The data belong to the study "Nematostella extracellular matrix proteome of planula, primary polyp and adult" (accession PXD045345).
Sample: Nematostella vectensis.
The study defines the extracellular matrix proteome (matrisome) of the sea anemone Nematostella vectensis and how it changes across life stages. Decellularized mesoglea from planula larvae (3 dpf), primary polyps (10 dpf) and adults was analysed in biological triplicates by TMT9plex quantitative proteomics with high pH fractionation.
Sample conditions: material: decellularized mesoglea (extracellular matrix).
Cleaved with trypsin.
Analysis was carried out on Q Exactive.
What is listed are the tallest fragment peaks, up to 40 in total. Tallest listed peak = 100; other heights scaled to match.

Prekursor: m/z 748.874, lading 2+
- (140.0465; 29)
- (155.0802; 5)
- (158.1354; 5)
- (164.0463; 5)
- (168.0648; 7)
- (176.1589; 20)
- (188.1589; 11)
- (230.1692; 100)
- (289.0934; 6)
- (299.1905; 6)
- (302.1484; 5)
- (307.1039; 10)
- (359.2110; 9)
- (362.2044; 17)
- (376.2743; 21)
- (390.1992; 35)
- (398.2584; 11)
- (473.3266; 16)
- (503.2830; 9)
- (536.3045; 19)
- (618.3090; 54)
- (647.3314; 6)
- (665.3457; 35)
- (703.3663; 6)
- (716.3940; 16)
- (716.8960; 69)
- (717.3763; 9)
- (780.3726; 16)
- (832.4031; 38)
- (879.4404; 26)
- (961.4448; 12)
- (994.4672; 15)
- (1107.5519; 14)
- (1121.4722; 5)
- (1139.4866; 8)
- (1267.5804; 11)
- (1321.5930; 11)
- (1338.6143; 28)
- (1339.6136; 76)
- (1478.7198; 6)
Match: (+229.16)-C(+57.02)LDVDEC(+57.02)K(+229.16)
Posterior probability: 55%
Other possibilities: (+229.16)-C(+57.02)IDVDEC(+57.02)K(+229.16) 40%
The sequence fits with Ile and with Leu.
Ions assigned for the first candidate:
* 376.2743 = y1
* 536.3045 = y2
* 665.3457 = y3
* 780.3726 = y4
* 879.4404 = y5
* 994.4672 = y6
* 1107.5519 = y7
* 390.1992 = b1
* 503.2830 = b2
* 618.3090 = b3
* 717.3763 = b4
* 832.4031 = b5
* 961.4448 = b6
* 1121.4722 = b7
* 647.3314 = y3-18
* 362.2044 = a1
* 230.1692 = cleaved tag